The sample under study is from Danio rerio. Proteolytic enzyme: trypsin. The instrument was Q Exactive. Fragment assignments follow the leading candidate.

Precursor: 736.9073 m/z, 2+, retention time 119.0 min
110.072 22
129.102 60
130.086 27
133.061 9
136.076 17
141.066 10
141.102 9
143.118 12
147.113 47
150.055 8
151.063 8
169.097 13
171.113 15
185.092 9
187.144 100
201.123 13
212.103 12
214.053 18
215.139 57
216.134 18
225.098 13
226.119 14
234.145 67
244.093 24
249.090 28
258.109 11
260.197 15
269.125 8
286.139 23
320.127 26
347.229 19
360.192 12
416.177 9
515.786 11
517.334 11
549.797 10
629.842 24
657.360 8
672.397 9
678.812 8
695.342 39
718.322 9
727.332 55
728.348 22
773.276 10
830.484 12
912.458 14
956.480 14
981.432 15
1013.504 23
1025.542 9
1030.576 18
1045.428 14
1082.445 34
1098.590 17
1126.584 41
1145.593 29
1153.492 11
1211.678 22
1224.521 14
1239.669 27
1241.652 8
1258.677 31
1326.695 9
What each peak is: 147.113 y1 +K; 234.145 y2 +S; 347.229 y3 +I; 517.334 y5 +GI; 515.786 y9++; 1145.593 y10 +D; 1258.677 y11 +I; 629.842 y11++; 215.139 b2 +TI; 956.480 b8; 1013.504 b9 +G; 1126.584 b10 +I; 1239.669 b11 +I; 1326.695 b12 +S; 129.102 y1-H2O; 130.086 y1-NH3; 216.134 y2-H2O; 1241.652 y11-NH3; 187.144 a2; 1098.590 a10; 1211.678 a11; 143.118 internal GI-CO; 171.113 internal GI; 201.123 internal IS; 244.093 internal DQ; 286.139 internal DGI
Proposed sequence: TIIDQNRDGIISK, very high, 99%
PTMs: none; Formula: C62H109N19O22; Precursor error: +0.4 ppm; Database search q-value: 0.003; Measured neutral mass: 1471.800 Da; Order taken from the database: T1-I2, Q5-D8